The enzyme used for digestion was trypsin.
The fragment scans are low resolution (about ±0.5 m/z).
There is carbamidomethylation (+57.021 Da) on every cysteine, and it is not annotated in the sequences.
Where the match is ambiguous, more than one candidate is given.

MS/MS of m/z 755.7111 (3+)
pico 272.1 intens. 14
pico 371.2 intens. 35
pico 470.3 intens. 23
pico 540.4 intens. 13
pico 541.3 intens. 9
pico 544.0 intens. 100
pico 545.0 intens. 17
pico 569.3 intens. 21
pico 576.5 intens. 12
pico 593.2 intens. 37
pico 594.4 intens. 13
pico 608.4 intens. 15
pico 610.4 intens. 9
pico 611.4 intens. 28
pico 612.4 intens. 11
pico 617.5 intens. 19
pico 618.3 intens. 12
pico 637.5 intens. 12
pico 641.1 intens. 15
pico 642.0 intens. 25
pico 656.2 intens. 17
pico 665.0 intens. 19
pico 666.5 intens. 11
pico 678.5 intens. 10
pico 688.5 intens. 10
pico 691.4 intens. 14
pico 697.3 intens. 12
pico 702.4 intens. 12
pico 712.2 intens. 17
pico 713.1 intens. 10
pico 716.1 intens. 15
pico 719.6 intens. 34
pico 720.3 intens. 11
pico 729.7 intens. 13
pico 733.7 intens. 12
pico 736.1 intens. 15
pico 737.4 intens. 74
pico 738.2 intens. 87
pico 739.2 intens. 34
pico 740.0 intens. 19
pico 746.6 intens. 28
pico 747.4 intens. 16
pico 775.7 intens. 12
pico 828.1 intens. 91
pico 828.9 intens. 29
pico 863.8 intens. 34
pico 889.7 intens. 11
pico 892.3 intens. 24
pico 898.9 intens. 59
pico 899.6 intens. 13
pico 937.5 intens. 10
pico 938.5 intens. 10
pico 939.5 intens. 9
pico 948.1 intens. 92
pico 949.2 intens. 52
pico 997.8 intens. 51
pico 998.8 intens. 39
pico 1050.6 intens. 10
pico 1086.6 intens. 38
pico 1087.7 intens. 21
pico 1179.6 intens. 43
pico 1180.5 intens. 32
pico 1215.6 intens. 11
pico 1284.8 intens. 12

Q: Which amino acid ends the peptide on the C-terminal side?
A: That is arginine (R).

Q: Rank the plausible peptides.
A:
1) TGYFAAPTQLEPEDQFVVPR, 99%

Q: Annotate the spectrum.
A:
272.1 y_2
371.2 y_3
470.3 y_4
540.4 b_5
544.0 y_9++
608.4 y_10++
611.4 b_6
612.4 b_6 M+1
617.5 y_5
665.0 y_11++
828.1 y_14++
863.8 y_15++
898.9 y_16++ or b_16++
937.5 b_9
948.1 b_17++
997.8 b_18++
1050.6 b_10
1086.6 y_9
1087.7 y_9 M+1
1179.6 b_11
1180.5 b_11 M+1
1215.6 y_10

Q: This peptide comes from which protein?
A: PH domain leucine-rich repeat-containing protein phosphatase 2 (Phlpp2, Q8BXA7), residues 1263 to 1282.

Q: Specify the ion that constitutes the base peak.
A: m/z 544.0 is assigned as y_9++, that is, the last 9 residues (PEDQFVVPR), charge 2+.